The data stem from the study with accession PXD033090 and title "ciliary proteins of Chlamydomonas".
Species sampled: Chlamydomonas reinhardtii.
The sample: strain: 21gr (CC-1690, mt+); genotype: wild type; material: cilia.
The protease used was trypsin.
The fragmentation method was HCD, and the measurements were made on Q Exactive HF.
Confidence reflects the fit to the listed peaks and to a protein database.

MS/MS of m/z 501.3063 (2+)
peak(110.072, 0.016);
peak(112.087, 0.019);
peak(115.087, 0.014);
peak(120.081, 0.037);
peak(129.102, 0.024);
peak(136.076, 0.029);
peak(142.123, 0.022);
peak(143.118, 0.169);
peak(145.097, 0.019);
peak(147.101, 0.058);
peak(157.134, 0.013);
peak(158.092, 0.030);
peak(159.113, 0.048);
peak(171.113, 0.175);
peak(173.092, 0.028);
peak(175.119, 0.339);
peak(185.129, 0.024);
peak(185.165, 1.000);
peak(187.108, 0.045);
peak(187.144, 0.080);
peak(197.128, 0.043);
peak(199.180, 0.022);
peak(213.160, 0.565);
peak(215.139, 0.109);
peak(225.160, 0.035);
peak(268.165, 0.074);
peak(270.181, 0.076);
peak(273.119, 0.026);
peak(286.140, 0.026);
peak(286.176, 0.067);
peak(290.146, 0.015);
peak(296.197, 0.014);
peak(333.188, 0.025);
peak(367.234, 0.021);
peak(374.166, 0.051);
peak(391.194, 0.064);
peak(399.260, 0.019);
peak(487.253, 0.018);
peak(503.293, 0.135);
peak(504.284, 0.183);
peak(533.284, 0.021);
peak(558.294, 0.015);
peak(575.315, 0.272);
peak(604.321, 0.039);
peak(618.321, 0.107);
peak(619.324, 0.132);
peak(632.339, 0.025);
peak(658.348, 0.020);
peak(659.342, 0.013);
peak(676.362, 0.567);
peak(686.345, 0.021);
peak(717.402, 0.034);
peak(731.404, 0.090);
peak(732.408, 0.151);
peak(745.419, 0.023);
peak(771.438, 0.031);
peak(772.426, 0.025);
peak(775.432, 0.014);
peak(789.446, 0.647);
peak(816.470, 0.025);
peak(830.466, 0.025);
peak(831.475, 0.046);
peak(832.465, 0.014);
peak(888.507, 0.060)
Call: LVITALTDR - 0.99
PTMs: none
Theoretical neutral mass: 1000.5917 Da
Precursor mass error: +6.3 ppm
Intensity explained: 69%
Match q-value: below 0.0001
Precursor neutral mass: 1000.598 Da
Order not fixed by the main ion series: A5-L6
Interpreted peaks: 175.119 = y1, 290.146 = y2, 391.194 = y3, 575.315 = y5, 676.362 = y6, 789.446 = y7, 888.507 = y8, 213.160 = b2, 158.092 = y1-17, 273.119 = y2-17, 374.166 = y3-17, 487.253 = y4-17, 558.294 = y5-17, 658.348 = y6-18, 659.342 = y6-17, 771.438 = y7-18, 772.426 = y7-17, 185.165 = a2, 145.097 = int. TA-28, 157.134 = int. AL-28, 173.092 = int. TA, 185.129 = int. AL, 187.144 = int. IT-28, 197.128 = int. IT-18, 215.139 = int. IT, 268.165 = int. ITA-18, 286.176 = int. ITA, 399.260 = int. ITAL, 112.087 = imm(R-17)
Likely interfering peptide: GLVLDGLASR (2+), giving 171.113 = b2, 270.181 = b3, 333.188 = y3, 503.293 = y5, 618.321 = y6, 731.404 = y7